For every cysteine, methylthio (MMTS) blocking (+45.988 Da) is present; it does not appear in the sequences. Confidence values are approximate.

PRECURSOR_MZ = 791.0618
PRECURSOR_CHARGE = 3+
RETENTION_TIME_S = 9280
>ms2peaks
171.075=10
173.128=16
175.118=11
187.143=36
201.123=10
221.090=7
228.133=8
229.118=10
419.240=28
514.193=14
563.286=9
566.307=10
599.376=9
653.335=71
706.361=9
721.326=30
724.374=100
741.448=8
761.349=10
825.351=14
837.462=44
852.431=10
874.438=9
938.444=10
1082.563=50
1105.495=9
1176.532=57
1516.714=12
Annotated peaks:
173.128 → int(SL-28)
175.118 → y1
201.123 → int(SL)
221.090 → b2
419.240 → y3
566.307 → y4
653.335 → y5
706.361 → y6-18
721.326 → b6
724.374 → y6
837.462 → y7
1082.563 → y10
1105.495 → b10
1176.532 → b11
1516.714 → b15-18
Best candidate: GYSLYHPSAEAIGSTLASFPFR (confidence 0.99)
Modifications: none
Chemical formula: C110H159N27O32
Theoretical neutral mass: 2370.1644 Da
Intensity explained: 75%
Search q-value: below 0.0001
Protein match: Protein SNQ2 (SNQ2, P32568)
Residues: 585-606
Neutral mass: 2370.164 Da
Order not fixed by the main ion series: G1-Y2, S3-H6, P7-E10, G13-T15, P20-F21

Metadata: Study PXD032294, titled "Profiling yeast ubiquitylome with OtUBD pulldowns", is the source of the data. The biological material was derived from Saccharomyces cerevisiae. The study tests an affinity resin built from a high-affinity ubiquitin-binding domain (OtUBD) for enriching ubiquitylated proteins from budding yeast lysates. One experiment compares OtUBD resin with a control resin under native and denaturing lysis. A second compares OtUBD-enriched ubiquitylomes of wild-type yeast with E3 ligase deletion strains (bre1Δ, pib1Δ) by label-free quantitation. Conditions of this sample: material: whole cell lysate, affinity pulldown eluate; medium: YPD; time: mid-exponential phase. The sample was digested using trypsin. The measurements were made on Q Exactive.